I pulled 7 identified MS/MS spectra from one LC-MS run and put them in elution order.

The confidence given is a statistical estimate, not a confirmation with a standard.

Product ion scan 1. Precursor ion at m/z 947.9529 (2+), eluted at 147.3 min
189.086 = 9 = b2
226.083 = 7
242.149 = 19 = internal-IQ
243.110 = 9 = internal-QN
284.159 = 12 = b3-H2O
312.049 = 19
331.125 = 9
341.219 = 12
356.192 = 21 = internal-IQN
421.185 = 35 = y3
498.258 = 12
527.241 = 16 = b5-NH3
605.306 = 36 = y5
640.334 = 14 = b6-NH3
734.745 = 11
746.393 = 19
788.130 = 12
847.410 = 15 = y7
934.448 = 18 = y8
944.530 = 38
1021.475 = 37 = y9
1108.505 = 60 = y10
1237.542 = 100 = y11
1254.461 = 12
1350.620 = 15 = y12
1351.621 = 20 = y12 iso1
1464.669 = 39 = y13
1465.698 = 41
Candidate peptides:
#1 STIQNLESSSNQALNC(+57.02)K at M+1 | 0.90
PTMs: carbamidomethylation on C16 | Measured neutral mass: 1893.891 Da (M+1 peak)

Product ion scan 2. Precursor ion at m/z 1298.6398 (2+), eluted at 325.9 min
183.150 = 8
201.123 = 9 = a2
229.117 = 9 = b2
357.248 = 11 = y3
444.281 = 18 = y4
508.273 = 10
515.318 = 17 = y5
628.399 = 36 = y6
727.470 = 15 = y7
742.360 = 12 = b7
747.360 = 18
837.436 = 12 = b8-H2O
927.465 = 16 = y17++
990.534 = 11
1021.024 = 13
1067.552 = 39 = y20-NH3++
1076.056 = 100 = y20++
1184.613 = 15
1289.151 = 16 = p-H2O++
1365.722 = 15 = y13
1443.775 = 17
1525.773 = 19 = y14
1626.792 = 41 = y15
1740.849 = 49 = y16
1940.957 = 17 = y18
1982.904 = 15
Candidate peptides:
#1 DITDPLSLNTC(+57.02)TDEGHVVLASPLK at M+1 | 0.90
PTMs: carbamidomethylation on C11 | Measured neutral mass: 2595.265 Da (M+1 peak)

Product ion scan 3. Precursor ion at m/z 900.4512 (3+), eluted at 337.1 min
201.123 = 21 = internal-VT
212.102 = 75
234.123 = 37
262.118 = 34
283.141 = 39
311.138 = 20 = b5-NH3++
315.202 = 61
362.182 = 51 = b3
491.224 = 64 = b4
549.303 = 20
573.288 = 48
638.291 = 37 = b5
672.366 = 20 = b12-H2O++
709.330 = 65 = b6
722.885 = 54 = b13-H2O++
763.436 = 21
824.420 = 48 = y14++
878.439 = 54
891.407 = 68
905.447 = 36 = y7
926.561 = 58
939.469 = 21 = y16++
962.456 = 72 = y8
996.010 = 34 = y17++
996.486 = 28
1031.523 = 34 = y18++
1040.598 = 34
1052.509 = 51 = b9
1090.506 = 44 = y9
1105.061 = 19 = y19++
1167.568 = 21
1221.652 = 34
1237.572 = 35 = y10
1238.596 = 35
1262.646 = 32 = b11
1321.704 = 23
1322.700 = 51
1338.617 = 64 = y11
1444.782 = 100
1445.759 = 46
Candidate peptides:
#1 (-17.03)-QLHEFAITEPLVTFQGETENREK | 0.99
PTMs: cyclisation to pyroglutamate on the N-terminus | Measured neutral mass: 2698.332 Da

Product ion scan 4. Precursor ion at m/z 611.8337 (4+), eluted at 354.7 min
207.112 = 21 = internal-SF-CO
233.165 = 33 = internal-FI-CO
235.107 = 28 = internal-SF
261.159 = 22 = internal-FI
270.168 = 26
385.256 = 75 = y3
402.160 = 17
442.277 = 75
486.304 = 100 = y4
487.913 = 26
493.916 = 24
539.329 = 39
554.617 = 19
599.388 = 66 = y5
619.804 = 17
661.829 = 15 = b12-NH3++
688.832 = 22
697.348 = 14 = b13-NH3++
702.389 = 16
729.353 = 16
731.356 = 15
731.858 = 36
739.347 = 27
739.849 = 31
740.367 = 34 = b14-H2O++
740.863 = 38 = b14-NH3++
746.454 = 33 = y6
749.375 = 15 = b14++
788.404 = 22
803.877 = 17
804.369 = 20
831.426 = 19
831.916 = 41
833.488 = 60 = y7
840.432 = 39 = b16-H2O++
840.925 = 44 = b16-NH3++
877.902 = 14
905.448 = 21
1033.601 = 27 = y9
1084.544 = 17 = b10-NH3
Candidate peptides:
#1 QLGAAERDFIHTASISFLTPLR at M+1 | 0.90
PTMs: none | Measured neutral mass: 2443.306 Da (M+1 peak)

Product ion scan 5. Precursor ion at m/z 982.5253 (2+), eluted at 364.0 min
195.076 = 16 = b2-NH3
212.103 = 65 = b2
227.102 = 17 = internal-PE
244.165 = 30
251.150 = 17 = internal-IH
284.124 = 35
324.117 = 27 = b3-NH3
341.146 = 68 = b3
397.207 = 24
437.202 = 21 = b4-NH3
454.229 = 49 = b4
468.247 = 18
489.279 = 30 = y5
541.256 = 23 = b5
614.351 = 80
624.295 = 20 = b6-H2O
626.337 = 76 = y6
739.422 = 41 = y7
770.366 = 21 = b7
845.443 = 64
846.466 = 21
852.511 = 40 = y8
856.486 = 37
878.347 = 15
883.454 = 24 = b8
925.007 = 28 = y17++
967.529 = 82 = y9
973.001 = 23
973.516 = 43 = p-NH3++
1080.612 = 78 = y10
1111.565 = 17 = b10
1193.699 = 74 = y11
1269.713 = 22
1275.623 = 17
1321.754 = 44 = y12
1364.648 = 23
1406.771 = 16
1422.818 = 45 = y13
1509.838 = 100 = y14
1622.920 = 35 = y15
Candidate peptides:
#1 NPELSTQLIDIIHTAAAR at M+1 | 0.90
PTMs: none | Measured neutral mass: 1963.036 Da (M+1 peak)

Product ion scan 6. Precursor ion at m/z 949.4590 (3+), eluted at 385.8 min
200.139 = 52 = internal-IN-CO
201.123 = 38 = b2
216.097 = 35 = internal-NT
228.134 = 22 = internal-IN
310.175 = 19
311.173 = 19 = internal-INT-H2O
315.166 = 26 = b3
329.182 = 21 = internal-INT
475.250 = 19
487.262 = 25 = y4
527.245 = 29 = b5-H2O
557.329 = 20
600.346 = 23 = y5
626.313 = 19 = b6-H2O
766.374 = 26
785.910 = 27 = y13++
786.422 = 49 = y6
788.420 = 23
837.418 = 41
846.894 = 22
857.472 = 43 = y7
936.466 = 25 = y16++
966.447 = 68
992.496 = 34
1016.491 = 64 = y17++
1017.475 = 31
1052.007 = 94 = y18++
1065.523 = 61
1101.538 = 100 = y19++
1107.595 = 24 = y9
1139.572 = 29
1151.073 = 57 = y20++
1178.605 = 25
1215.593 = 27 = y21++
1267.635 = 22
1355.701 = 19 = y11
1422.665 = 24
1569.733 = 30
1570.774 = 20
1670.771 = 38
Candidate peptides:
#1 SINTEVVAC(+57.02)SVDSQFTHLAWINTPR at M+1 | 0.90
PTMs: carbamidomethylation on C9 | Measured neutral mass: 2845.355 Da (M+1 peak)

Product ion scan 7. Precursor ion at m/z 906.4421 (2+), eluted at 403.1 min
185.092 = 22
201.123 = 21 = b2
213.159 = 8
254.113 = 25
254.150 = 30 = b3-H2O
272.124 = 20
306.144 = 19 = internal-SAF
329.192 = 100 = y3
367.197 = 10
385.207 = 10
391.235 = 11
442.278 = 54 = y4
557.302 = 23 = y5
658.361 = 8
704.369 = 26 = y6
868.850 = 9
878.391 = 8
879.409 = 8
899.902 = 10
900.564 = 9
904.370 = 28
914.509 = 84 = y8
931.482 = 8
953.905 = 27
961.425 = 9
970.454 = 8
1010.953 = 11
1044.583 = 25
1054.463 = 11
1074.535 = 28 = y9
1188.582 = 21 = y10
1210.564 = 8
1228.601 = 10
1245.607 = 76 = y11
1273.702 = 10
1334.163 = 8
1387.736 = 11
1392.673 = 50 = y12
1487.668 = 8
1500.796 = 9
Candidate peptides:
#1 LSAFFGNC(+57.02)PIFDIPGR at M+1 | 0.90
PTMs: carbamidomethylation on C8 | Measured neutral mass: 1810.870 Da (M+1 peak)

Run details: This sample is of Homo sapiens origin. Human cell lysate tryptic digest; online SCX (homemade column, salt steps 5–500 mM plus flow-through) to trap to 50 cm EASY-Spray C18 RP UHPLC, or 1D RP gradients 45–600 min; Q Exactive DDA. Sample conditions: material: cell lysate tryptic digest; method: 1D RP UHPLC-MS/MS, 600 min gradient. Proteins were subjected to digestion with trypsin. Fragment ions were generated by HCD.